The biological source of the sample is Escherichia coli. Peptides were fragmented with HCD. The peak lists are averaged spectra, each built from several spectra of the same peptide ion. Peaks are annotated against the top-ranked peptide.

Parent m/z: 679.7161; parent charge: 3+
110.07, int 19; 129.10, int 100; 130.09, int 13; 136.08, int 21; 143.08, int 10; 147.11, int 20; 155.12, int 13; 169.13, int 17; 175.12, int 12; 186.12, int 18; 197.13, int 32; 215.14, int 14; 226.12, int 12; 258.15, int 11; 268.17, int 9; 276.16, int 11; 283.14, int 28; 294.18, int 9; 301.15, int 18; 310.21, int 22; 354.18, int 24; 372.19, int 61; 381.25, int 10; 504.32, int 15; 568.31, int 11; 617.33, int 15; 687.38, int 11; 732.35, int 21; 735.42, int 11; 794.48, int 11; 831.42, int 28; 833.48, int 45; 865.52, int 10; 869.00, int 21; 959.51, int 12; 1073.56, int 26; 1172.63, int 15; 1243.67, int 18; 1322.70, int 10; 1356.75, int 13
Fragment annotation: 147.11 = y(1) | 276.16 = y(2) | 617.33 = y(5) | 732.35 = y(6) | 831.42 = y(7) | 959.51 = y(8) | 1073.56 = y(9) | 1172.63 = y(10) | 1243.67 = y(11) | 1356.75 = y(12) | 735.42 = y(13)^2+ | 833.48 = y(15)^2+ | 869.00 = y(16)^2+ | 301.15 = b(3) | 372.19 = b(4) | 568.31 = b(6) | 794.48 = b(8) | 865.52 = b(9) | 129.10 = y(1)-H2O | 130.09 = y(1)-NH3 | 258.15 = y(2)-H2O | 283.14 = b(3)-H2O | 354.18 = b(4)-H2O | 226.12 = b(5)-H2O^2+ | 169.13 = internal-PV-CO | 186.12 = internal-GK | 197.13 = internal-PV | 268.17 = internal-APV | 310.21 = internal-PVI | 381.25 = internal-APVI
Plausible peptides:
  DGKAPVILAVNKVDNVQEK	0.99
Modifications: none
Molecular formula: C89H153N25O29
Explained intensity: 83%
Bond coverage: 13 of 18